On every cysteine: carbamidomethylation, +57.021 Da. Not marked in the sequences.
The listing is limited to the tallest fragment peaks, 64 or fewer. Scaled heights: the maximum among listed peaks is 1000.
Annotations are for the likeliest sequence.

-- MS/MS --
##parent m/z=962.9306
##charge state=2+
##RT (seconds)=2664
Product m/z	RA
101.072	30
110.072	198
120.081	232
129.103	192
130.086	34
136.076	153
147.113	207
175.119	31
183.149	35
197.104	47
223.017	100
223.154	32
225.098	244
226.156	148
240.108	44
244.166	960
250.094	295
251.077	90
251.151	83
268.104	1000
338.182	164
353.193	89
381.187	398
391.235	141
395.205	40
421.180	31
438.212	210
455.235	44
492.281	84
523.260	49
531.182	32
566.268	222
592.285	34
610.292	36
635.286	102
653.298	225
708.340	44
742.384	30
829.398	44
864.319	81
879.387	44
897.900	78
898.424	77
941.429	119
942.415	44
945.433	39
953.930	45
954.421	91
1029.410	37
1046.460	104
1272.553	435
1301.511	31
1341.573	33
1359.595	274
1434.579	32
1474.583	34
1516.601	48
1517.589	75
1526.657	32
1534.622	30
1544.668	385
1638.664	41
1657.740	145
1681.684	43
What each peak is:
| m/z | ion |
|---|---|
| 101.072 | immonium Q |
| 110.072 | immonium H |
| 120.081 | immonium F |
| 129.103 | y1-18 |
| 130.086 | y1-17 |
| 136.076 | immonium Y |
| 147.113 | y1 |
| 223.154 | internal HL-28 |
| 226.156 | y2-18 |
| 240.108 | a2 |
| 244.166 | y2 |
| 250.094 | b2-18 |
| 251.151 | internal HL |
| 268.104 | b2 |
| 353.193 | a3 |
| 381.187 | b3 |
| 391.235 | y3 |
| 438.212 | b4 |
| 492.281 | y4 |
| 531.182 | internal PEGCS |
| 566.268 | b5 |
| 635.286 | b6-18 |
| 653.298 | b6 |
| 742.384 | y6 |
| 829.398 | y7 |
| 879.387 | b8 |
| 897.900 | y16^2 |
| 953.930 | parent-18^2 |
| 954.421 | parent-17^2 |
| 1046.460 | y9 |
| 1272.553 | y11 |
| 1341.573 | y12-18 |
| 1359.595 | y12 |
| 1516.601 | b14-18 |
| 1517.589 | b14-17 |
| 1526.657 | y14-18 |
| 1534.622 | b14 |
| 1544.668 | y14 |
| 1657.740 | y15 |
| 1681.684 | b15 |
First choice: [+43.0058]-SHLGQSPEGCSSYTFPK
Estimated probability: 99%
Intensity explained: 82%; Bond coverage: 13 of 16; Protein: Enoyl-CoA delta isomerase 2 (ECI2, O75521); Residues: 273-289; Neutral mass: 1923.847 Da

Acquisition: Species: Homo sapiens. The sample: material: liver tissue; method: LC-MS/MS, Q Exactive HF. The peptide ions were fragmented by HCD.